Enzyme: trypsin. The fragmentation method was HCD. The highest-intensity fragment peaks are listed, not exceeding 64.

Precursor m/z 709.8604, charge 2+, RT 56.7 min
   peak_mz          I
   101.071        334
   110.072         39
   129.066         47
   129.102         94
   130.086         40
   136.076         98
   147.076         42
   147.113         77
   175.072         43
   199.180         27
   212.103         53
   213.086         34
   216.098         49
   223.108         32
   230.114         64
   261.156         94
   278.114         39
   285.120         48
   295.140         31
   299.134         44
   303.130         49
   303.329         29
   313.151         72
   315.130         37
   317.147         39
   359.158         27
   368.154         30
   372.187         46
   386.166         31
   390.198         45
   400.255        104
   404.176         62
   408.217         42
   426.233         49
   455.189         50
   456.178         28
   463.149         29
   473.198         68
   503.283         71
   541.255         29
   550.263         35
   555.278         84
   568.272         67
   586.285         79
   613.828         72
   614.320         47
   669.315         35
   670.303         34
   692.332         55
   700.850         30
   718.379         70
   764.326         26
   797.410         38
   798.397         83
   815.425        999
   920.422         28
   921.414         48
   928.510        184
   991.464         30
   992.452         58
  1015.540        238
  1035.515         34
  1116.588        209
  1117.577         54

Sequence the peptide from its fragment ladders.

Precursor record: m/z 709.8604 | charge 2+ | neutral mass 1417.706 Da.

y ions read from the C-terminal end; the starting point is water plus a proton (19.018):
y1 147.113: +128.095 = K
y2 261.156: +114.043 = N
y3 390.198: +129.042 = E
y4 503.283: +113.085 = L/I
y6 718.379: +215.096 = tentatively N + T, or Q + S, order unknown
y7 815.425: +97.046 = P
y8 928.510: +113.085 = L/I
y9 1015.540: +87.030 = S
y10 1116.588: +101.048 = T
Last y ion to whole peptide (MH+): 302.13 = unidentified residues

The b series is read from the N-terminus and starts from a proton (1.007):
b2 175.072: +174.065 = maybe S + S
b3 303.130: +128.058 = Q
b4 404.176: +101.046 = T

These steps get as far as [174.065 Da]QTSLP[215.096 Da]LENK, leaving the gaps open. L stands for leucine or isoleucine, which have the same mass.

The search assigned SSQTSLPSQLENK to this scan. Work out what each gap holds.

174.065 Da is SS, whose residues add up to 174.064.
215.096 Da is SQ, whose residues add up to 215.091.
The peptide's calculated mass is 1417.705 Da.

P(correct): 0.99
Peak labels:
mz,ion
101.07,immonium Q
129.10,y1-18
130.09,y1-17
147.08,a2
147.11,y1
175.07,b2
212.10,internal QT-18
216.10,internal SQ
230.11,internal QT
261.16,y2
285.12,b3-18
295.14,internal PSQ-18
299.13,internal SQT-18
303.13,b3
313.15,internal PSQ
317.15,internal SQT
372.19,y3-18
386.17,b4-18
390.20,y3
404.18,b4
408.22,y7^2
426.23,internal LPSQ
473.20,b5-18
503.28,y4
555.28,internal PSQLE
586.29,b6-18
613.83,y11-18^2
614.32,y5-17
700.85,parent-18^2
718.38,y6
797.41,y7-18
798.40,y7-17
815.43,y7
928.51,y8
1015.54,y9
1116.59,y10